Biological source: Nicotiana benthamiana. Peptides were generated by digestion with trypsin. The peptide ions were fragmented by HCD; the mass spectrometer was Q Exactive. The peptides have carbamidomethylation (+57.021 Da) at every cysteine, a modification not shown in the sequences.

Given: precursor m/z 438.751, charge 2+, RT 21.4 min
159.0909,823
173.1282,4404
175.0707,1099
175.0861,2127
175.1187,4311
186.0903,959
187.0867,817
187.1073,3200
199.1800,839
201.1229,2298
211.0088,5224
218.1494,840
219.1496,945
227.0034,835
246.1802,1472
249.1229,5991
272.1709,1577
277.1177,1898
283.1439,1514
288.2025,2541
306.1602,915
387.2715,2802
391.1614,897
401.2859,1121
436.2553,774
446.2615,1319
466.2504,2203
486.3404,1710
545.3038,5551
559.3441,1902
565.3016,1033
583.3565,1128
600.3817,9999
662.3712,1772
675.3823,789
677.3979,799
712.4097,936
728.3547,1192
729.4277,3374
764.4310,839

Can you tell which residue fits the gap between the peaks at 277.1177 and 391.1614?
It works out to 114.0437, which fits asparagine (N) (residue mass 114.0429).

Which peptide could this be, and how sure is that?
  FENVVLR - 99%

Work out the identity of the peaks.
- 175.1187: y1+
- 249.1229: a2+
- 277.1177: b2+
- 288.2025: y2+
- 387.2715: y3+
- 391.1614: b3+
- 486.3404: y4+
- 583.3565: y5-NH3+
- 600.3817: y5+
- 729.4277: y6+